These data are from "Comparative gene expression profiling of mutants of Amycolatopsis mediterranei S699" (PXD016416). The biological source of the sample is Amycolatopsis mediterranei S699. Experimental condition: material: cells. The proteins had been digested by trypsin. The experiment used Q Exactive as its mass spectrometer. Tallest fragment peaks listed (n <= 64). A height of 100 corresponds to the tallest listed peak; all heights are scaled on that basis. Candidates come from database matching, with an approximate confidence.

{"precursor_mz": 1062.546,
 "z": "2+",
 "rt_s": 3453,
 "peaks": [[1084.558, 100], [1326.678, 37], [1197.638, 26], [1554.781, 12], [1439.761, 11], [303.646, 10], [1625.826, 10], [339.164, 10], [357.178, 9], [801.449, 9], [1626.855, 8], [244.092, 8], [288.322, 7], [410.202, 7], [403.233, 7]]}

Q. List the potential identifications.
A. ENLAAADLELPADVLADLDR (confident, 99%)

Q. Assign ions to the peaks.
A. 244.092: b_2 | 339.164: b_3-H2O | 357.178: b_3 | 403.233: y_3 | 410.202: b_4-H2O | 801.449: y_7 | 1084.558: y_10 | 1197.638: y_11 | 1326.678: y_12 | 1439.761: y_13 | 1554.781: y_14 | 1625.826: y_15

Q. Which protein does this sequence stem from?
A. Oxidoreductase (RAM_41750, A0A9R0P5V8), residues 266 to 285.

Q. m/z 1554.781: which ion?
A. m/z 1554.781 is due to y_14, that is, the last 14 residues (DLELPADVLADLDR), charge 1+.

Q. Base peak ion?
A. The annotation at m/z 1084.558 is y_10, which stands for the last 10 residues (PADVLADLDR), charge 1+.